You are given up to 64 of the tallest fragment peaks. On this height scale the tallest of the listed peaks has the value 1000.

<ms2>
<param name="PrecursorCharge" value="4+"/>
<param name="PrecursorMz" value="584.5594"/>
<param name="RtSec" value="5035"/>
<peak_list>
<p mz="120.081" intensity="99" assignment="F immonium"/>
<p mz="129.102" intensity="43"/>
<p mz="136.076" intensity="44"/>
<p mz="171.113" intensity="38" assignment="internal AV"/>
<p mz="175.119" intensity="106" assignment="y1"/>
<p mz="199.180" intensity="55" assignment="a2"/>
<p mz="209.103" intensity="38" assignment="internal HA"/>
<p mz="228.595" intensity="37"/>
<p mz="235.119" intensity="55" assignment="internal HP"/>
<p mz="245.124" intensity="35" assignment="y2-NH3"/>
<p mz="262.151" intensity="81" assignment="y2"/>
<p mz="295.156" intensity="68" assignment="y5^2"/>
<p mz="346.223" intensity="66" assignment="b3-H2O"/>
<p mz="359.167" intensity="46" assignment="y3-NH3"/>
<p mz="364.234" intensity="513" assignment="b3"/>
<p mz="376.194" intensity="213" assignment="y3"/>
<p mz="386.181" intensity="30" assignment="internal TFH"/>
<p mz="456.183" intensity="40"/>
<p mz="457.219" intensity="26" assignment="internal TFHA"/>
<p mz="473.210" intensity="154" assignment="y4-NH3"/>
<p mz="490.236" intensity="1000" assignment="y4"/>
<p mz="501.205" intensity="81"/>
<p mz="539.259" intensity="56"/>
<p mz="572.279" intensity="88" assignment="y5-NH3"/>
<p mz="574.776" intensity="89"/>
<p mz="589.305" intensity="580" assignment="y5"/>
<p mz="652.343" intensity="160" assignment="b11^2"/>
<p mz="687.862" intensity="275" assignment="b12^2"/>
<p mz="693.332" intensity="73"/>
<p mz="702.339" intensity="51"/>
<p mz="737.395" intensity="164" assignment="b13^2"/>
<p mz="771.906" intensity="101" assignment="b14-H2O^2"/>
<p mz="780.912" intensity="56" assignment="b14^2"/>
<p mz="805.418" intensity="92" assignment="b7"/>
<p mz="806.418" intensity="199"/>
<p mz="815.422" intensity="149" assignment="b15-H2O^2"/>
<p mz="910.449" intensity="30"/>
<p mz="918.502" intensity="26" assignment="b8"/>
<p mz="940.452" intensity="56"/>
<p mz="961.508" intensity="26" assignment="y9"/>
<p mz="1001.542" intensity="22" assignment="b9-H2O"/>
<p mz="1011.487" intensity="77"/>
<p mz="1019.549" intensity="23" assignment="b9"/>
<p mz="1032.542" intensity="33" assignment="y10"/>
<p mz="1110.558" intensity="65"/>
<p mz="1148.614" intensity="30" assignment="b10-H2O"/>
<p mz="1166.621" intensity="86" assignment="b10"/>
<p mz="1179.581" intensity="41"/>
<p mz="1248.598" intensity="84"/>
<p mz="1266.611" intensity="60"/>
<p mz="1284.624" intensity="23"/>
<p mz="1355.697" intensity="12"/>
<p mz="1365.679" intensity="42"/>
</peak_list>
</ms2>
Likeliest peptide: LIHPTENITFHAVSSVVNNSR, 0.99
Elemental formula: C102H163N31O32; Intensity explained: 79%; Cleavages seen: 14 of 20; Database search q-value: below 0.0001; Organism: Homo sapiens; Precursor neutral mass: 2334.208 Da

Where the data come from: Sample: Homo sapiens. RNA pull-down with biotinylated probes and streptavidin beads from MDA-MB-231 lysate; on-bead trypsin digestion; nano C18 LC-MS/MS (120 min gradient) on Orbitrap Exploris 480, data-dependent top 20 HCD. The proteins were cleaved with trypsin. Measured on Orbitrap Exploris 480 (HCD).